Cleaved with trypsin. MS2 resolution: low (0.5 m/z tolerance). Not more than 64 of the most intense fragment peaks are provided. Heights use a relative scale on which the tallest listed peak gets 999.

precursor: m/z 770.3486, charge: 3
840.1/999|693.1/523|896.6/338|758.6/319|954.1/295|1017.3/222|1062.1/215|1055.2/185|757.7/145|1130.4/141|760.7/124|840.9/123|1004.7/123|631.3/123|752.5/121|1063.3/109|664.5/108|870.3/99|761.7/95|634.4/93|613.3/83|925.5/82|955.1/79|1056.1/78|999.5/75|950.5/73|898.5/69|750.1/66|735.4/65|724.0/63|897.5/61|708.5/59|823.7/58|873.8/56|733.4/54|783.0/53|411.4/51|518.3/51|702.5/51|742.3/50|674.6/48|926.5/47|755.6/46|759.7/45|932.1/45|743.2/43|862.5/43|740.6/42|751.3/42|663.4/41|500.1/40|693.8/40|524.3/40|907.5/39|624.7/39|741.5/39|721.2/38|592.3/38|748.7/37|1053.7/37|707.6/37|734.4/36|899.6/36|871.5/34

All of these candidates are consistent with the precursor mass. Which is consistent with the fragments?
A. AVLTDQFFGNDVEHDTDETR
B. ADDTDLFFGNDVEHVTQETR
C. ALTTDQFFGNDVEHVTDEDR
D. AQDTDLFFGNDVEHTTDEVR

B fits best. The b and y ion matches total 5 for A, 16 for B, 6 for C and 5 for D.

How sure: 0.99
Ion assignments:
y14²⁺ 840.1
y12²⁺ 693.1
y15²⁺ 896.6
y16²⁺ 954.1
b18²⁺ 1017.3
y18²⁺ 1062.1
y17²⁺ 1004.7
b6 631.3
y11²⁺ 664.5
y7 870.3
y5 634.4
b6-H2O 613.3
b8 925.5
y8 999.5
y6 733.4
b5 518.3
b8+i 926.5
y7+i 871.5